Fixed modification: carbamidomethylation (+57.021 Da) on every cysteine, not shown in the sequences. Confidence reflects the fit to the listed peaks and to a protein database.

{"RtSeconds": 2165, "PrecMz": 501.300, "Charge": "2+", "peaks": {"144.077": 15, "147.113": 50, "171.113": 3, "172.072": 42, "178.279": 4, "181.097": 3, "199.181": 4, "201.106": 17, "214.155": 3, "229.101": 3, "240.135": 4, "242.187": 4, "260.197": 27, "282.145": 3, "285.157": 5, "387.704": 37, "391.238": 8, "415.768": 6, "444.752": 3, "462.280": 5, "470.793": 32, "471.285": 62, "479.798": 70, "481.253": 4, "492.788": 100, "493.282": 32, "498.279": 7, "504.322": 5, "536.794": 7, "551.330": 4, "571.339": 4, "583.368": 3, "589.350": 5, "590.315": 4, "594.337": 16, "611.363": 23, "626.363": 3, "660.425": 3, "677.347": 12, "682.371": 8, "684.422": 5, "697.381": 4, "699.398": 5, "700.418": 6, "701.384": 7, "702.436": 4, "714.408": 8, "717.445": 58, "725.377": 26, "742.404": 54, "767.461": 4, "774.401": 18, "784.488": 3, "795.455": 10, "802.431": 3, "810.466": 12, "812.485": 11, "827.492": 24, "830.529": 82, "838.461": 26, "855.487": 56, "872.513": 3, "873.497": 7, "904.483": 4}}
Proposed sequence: (+43.01)-QLGRIMLK
Certainty: 85%
Alternatives: none of these (prob. 15%)
Monoisotopic mass: 1000.5852 Da | Share of listed intensity explained: 61% | Bond coverage: 7 of 7 | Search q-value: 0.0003 | From protein: Small nuclear ribonucleoprotein E (SNRPE, P62304) | Organism: Homo sapiens | Observed mass: 1000.585 Da
Interpreted peaks: a1 144.08; y1 147.11; internal-LG 171.11; b1 172.07; y2-H2O 242.19; y2 260.20; b2 285.16; y3 391.24; y7++ 415.77; b4-NH3 481.25; precursor-NH3++ 492.79; b4 498.28; y4 504.32; a5 583.37; b5-NH3 594.34; b5 611.36; y5 660.43; y6-NH3 700.42; a6 714.41; y6 717.45; b6-NH3 725.38; b6 742.40; a7 827.49; y7 830.53; b7-NH3 838.46; b7 855.49

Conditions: The study covers Homo sapiens and Mus musculus. Sample details: genotype: JMJD5 wild type. The proteins were cleaved with trypsin. The fragmentation method was HCD, and the measurements were made on Orbitrap Fusion Lumos.